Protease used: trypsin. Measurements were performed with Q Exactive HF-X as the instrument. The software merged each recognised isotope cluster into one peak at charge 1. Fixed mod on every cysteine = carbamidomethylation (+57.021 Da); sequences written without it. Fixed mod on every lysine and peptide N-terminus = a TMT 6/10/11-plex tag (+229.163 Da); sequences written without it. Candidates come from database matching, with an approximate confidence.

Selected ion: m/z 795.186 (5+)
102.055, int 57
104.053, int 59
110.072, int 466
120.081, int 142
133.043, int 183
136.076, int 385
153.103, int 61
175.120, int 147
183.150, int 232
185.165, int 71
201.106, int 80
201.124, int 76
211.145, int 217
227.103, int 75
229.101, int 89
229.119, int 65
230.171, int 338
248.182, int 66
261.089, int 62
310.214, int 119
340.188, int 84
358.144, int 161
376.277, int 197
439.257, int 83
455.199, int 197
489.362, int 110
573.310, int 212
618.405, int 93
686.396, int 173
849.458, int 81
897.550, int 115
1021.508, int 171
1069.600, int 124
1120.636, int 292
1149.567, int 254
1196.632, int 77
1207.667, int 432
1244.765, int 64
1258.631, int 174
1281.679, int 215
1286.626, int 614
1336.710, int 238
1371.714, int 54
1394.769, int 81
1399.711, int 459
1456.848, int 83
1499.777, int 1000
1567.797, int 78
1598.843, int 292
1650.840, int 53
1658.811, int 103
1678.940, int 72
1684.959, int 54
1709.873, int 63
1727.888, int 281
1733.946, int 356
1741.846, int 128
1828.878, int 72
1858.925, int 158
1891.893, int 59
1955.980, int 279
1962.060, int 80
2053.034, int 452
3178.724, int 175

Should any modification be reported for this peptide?
No.

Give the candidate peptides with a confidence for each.
1. IDDIYGDQHLVCTCPPMEVYESPFSEQKR, probability 99%

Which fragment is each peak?
imm E 102.055
imm M 104.053
imm H 110.072
imm F 120.081
imm C(cam) 133.043
imm Y 136.076
y1 175.120
internal PM-CO 201.106
internal DI-CO 201.124
internal PM 229.101
internal DI 229.119
whole tag 230.171
internal ME 261.089
internal PME 358.144
internal PPME 455.199
b3 573.310
b4 686.396
b5 849.458
b7 1021.508
y7 1120.636
b8 1149.567
y8 1207.667
a9 1258.631
b9 1286.626
y9 1336.710
a10 1371.714
b10 1399.711
y10 1499.777
y11 1598.843
b12 1658.811
y12-H2O 1709.873
y12 1727.888
b13-H2O 1741.846
y13 1858.925
y14 1955.980
y15 2053.034

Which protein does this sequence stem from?
Glycine dehydrogenase (decarboxylating), mitochondrial (GLDC, P23378), residues 989 to 1017.